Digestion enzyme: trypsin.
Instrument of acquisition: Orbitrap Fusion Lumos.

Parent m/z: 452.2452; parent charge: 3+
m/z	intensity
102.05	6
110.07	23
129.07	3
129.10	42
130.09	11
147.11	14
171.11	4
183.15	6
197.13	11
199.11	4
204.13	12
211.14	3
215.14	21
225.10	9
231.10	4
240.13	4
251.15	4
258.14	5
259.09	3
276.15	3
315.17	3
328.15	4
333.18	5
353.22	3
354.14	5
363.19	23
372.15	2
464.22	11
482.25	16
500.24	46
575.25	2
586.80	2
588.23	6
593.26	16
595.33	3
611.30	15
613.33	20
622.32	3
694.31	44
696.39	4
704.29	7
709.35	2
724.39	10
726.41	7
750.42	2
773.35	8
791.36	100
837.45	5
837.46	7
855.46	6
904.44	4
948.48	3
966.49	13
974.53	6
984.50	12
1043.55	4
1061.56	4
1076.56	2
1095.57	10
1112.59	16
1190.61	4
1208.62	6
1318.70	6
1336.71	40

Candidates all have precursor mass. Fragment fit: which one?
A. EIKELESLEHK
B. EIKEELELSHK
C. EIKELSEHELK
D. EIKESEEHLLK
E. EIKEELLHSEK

Option E: EIKEELLHSEK.

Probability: 99%
What each peak is: a1 = 102.05 | immonium H = 110.07 | y1-H2O = 129.10 | y1-NH3 = 130.09 | y1 = 147.11 | a2 = 215.14 | HS internal = 225.10 | EE-CO internal = 231.10 | y2-H2O = 258.14 | EE internal = 259.09 | y2 = 276.15 | b3-H2O = 353.22 | y3 = 363.19 | y4 = 500.24 | b5-H2O = 611.30 | y5 = 613.33 | b6-H2O = 724.39 | y6 = 726.41 | y7-H2O = 837.45 | y7 = 855.46 | y8-H2O = 966.49 | b8-H2O = 974.53 | y8 = 984.50 | b9-H2O = 1061.56 | y9-NH3 = 1095.57 | y9 = 1112.59 | b10-H2O = 1190.61 | b10 = 1208.62
Further peaks fit a co-eluting peptide: LPTEMEGK, 2+, precursor 452.73. Ions: y2 = 204.13 | b2 = 211.14 | y3 = 333.18 | y5 = 593.26 | y6 = 694.31 | y7 = 791.36